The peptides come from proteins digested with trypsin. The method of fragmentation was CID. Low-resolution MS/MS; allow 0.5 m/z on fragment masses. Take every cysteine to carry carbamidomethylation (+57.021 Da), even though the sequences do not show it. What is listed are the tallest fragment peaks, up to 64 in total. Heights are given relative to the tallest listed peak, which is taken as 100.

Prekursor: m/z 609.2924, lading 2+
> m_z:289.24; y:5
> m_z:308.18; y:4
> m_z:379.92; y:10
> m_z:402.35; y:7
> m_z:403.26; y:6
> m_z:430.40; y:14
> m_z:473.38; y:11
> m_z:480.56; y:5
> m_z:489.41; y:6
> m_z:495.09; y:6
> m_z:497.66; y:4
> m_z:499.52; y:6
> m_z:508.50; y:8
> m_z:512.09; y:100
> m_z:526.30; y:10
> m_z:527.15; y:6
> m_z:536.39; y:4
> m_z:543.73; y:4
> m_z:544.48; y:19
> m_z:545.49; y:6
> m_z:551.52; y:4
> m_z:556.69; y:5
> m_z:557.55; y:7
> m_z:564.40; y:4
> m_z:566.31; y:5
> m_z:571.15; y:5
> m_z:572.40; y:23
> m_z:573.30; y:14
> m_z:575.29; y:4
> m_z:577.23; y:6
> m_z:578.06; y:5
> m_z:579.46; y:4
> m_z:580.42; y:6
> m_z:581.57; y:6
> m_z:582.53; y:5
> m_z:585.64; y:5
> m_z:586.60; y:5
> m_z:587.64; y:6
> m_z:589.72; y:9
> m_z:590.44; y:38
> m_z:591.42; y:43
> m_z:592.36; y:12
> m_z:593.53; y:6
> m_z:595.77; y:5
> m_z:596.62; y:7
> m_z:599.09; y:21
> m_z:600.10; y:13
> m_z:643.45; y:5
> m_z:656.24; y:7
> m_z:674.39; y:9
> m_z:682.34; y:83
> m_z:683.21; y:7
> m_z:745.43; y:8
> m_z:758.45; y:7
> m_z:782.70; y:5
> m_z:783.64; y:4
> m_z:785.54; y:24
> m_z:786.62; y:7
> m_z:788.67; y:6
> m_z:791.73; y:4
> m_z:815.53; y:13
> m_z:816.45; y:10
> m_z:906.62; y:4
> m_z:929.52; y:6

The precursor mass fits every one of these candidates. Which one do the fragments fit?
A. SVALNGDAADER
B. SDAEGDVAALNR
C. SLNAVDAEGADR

Option B.

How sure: 0.99
Peak labels: y2 289.24, y7++ 379.92, y3 402.35, b4 403.26, y4 473.38, y10++ 508.50, y5 544.48, y5 iso1 545.49, b6 575.29, y6 643.45, b7 674.39, b8 745.43, y7 758.45, y8 815.53, b9 816.45, b10 929.52